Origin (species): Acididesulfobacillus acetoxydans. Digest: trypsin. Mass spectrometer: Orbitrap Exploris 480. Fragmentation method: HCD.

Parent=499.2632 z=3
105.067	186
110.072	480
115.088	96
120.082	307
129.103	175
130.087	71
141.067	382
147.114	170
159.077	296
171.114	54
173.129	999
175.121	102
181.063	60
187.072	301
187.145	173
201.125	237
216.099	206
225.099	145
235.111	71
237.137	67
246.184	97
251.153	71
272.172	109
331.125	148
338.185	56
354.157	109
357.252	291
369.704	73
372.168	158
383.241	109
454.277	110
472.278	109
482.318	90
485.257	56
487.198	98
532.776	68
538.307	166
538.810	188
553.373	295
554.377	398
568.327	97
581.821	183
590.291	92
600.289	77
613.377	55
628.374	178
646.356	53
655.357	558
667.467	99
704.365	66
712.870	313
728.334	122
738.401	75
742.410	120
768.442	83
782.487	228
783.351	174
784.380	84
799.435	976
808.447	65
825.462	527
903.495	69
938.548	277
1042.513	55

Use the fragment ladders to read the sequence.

Precursor neutral mass is 1494.768 Da (m/z 499.2632, charge state 3+).

The y-ion series, read from the C-terminus, with a start of 19.018 (water plus a proton):
y1 147.114: +128.096 = K
y2 246.184: +99.070 = V
y3 383.241: +137.057 = H
y4 454.277: +71.036 = A
y5 568.327: +114.050 = N
y6 655.357: +87.030 = S
y7 768.442: +113.085 = L/I
y8 825.462: +57.020 = G
y9 938.548: +113.086 = L/I
Spacing between the final y ion and MH+: 557.23 = a gap that this step does not resolve

Series: b; read from: N-terminus; start: a proton (1.007):
b ion 187.072: +186.065 = tentatively W, or A + D, or E + G, order unknown
b ion 728.334: +541.262 = a gap that this step does not resolve
b ion 1042.513: +314.179 = tentatively K + W, order unknown

Between the cleavages of b 187.072 and y 938.548, by the precursor mass: 371.16 = a gap that this step does not resolve

From these steps alone: <186.065><371.16>LGLSNAHVK. Each L may be isoleucine.

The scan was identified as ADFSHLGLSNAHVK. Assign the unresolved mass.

- AD: calculated 186.064, observed 186.065
- FSH: calculated 371.159, observed 371.16
Its calculated mass is 1494.758 Da, and the precursor gives 1494.768.

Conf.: near certain, 99%
Fragment matches:
m/z 110.07: Imm-H
m/z 120.08: Imm-F
m/z 129.10: y1-H2O
m/z 130.09: y1-NH3
m/z 147.11: y1
m/z 159.08: a2
m/z 187.07: b2
m/z 246.18: y2
m/z 338.19: int(SHL)
m/z 354.16: int(FSH-H2O)
m/z 372.17: int(FSH)
m/z 383.24: y3
m/z 454.28: y4
m/z 485.26: int(FSHL)
m/z 487.20: int(DFSH)
m/z 538.31: y10++
m/z 538.81: y10++ 13C
m/z 568.33: y5
m/z 581.82: y11++
m/z 646.36: y12-H2O++
m/z 655.36: y6
m/z 704.37: y13-NH3++
m/z 712.87: y13++
m/z 728.33: b7
m/z 768.44: y7
m/z 808.45: y8-NH3
m/z 825.46: y8
m/z 938.55: y9
m/z 1042.51: b10